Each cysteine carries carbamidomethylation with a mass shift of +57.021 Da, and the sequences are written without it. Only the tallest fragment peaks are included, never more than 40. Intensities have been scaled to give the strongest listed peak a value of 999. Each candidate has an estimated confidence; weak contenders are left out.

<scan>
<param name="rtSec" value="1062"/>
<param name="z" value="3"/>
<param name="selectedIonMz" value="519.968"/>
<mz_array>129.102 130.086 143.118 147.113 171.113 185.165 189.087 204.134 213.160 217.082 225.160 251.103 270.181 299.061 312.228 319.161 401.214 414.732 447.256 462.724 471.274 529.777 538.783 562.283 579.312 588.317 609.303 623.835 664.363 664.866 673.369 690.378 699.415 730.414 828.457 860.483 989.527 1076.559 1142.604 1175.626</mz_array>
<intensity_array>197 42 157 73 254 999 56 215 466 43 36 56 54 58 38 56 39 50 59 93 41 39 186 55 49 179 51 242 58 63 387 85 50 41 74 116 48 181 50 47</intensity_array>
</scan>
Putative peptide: VIVAVSEGIKDKN(+0.98)GK (confidence 0.99)
Modifications: deamidation on N13
Explained intensity: 87%
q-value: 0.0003
Species: Acetivibrio thermocellus
Residues whose order the peaks leave open: V1-I2, G8-I9
Labelled peaks:
129.102  y1-H2O
130.086  y1-NH3
143.118  VA-CO internal
147.113  y1
171.113  VA internal
185.165  a2
189.087  SE-CO internal
204.134  y2
213.160  b2
217.082  SE internal
270.181  VAV internal
312.228  b3
319.161  y3
447.256  y4
529.777  y10-H2O++
538.783  y10++
562.283  y5
579.312  y11-H2O++
588.317  y11++
623.835  y12++
664.363  y13-H2O++
664.866  y13-H2O++ 13C
673.369  y13++
690.378  y6
860.483  y8
989.527  y9
1076.559  y10
1175.626  y11

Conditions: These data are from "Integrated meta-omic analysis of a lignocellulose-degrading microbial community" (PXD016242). The enzyme used for digestion was trypsin. Note that the data were acquired on Q Exactive with HCD fragmentation.